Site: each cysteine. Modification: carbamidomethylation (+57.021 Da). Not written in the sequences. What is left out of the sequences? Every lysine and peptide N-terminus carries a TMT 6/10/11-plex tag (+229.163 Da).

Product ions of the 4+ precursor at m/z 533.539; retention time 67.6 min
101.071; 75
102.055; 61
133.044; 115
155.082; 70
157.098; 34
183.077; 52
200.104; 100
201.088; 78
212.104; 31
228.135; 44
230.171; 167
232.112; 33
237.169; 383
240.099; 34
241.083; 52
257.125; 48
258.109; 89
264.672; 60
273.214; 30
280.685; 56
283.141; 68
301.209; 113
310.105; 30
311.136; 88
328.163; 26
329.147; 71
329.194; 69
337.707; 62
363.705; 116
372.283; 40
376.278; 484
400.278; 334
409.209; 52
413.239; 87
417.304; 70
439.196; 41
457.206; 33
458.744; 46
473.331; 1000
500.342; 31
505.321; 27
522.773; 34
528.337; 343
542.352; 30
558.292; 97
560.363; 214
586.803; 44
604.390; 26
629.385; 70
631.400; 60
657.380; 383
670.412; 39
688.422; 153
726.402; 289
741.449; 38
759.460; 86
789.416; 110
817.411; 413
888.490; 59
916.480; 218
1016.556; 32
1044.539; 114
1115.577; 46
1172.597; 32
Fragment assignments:
376.278  y1 +K
473.331  y2 +P
237.169  y2 2+
560.363  y3 +S
280.685  y3 2+
631.400  y4 +A
688.422  y5 +G
759.460  y6 +A
1016.556  y9 +GAE
301.209  b1 +A
400.278  b2 +V
528.337  b3 +Q
657.380  b4 +E
817.411  b5 +C
916.480  b6 +V
1044.539  b7 +Q
1115.577  b8 +A
1172.597  b9 +G
542.352  y3-H2O
670.412  y5-H2O
741.449  y6-H2O
273.214  a1
372.283  a2
500.342  a3
629.385  a4
789.416  a5
888.490  a6
183.077  int. AE-H2O
200.104  int. QA
201.088  int. AE
228.135  int. VQ
240.099  int. QE-H2O
257.125  int. QAG
258.109  int. QE
328.163  int. QAGA
329.147  int. AGAE
101.071  Q immonium
102.055  E immonium
133.044  C(cam) immonium
230.171  intact tag
Candidates, best first:
#1 AVQECVQAGAEAGASPK: high
Modified residues: only the fixed ones
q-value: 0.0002
Source protein: 2-hydroxy-3-oxopropionate reductase (Dhaf_1173, B8G116)
Residues: 35-51
Taxon: Desulfitobacterium hafniense
Measured neutral mass: 2130.127 Da

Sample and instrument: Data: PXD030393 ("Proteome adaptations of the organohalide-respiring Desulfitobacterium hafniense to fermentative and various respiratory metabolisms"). Taxon: Desulfitobacterium hafniense DCB-2. Sample conditions: strain: DCB-2; material: cells; extract: OFF-Gel peptide fraction; fraction: 02. For digestion, trypsin was used. The measurements used Orbitrap Fusion Lumos as the mass spectrometer and HCD for fragmentation.